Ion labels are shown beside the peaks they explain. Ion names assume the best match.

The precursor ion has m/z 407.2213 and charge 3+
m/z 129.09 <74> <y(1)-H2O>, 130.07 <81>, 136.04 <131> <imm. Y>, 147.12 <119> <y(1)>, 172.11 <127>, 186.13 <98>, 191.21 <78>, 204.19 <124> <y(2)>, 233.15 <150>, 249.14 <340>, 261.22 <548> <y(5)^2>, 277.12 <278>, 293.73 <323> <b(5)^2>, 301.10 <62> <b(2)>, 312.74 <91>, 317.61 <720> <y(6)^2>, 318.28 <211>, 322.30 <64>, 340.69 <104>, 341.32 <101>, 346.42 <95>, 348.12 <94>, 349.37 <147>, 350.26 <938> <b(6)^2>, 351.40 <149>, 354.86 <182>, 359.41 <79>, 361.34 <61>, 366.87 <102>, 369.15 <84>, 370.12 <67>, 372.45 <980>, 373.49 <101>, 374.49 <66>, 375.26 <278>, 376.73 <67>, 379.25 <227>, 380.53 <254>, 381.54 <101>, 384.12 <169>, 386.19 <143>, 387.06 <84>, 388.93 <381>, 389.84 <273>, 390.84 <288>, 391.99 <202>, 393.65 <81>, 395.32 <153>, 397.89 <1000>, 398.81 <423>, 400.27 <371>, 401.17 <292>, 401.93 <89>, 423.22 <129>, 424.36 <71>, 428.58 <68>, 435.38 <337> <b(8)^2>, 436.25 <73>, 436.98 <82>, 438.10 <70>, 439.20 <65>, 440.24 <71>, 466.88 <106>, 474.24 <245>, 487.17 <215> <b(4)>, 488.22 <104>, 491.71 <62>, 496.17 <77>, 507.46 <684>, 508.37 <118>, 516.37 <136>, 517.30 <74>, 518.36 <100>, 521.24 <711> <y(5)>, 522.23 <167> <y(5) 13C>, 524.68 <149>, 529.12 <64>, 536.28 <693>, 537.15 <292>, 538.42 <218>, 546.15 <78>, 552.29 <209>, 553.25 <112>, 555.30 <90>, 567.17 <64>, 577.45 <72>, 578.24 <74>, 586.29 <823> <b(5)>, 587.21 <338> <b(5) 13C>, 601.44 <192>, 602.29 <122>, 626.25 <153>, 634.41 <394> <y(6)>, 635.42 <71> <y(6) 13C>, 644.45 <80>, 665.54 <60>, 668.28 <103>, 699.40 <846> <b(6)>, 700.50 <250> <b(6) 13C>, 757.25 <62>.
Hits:
1. HYDAVIIGFGK 0.98
Modifications: none | Calculated monoisotopic mass: 1218.6397 Da | Mass error: +1.9 ppm | Intensity explained: 34% | Bond coverage: 7 of 10 | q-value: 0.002 | Neutral mass: 1218.642 Da | Order not fixed by the main ion series: H1-Y2, D3-A4, I7-G8

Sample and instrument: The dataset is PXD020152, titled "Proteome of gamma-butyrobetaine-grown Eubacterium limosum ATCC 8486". Sample source (organism): Eubacterium limosum. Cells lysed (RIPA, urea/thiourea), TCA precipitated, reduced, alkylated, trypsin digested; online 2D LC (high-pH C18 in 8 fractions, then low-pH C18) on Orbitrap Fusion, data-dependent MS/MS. Experimental condition: strain: ATCC 8486; genome: CP019962.1; material: cells; treatment: gamma-butyrobetaine as growth substrate; dose: 50 mM; medium: defined anaerobic low salt medium. The proteins had been digested by trypsin. Spectra from Orbitrap Fusion. Fragment tolerance: 0.5 m/z.